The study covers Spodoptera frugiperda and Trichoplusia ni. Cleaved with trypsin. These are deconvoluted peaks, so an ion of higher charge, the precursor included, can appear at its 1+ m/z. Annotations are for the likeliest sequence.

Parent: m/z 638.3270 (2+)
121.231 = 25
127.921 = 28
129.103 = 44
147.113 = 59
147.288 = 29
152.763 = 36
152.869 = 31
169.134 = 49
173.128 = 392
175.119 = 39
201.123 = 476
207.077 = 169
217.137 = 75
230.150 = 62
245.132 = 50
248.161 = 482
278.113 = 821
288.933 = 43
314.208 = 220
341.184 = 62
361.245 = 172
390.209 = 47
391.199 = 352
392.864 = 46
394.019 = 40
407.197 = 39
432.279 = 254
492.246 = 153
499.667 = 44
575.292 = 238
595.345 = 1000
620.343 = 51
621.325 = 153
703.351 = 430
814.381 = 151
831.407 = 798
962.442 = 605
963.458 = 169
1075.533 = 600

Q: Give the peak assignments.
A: 175.119 = y1 +R; 390.209 = y3 +NT; 575.292 = y5 +NA; 703.351 = y6 +Q; 831.407 = y7 +Q; 962.442 = y8 +M; 1075.533 = y9 +L; 201.123 = b2 +SI; 314.208 = b3 +L; 814.381 = y7-NH3; 407.197 = y7-H2O^2+; 173.128 = a2; 217.137 = int LM-CO; 245.132 = int LM

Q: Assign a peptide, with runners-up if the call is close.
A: SILMQQNANTR, 0.99

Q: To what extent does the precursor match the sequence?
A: Theoretical m/z 638.3273; mass error -0.5 ppm.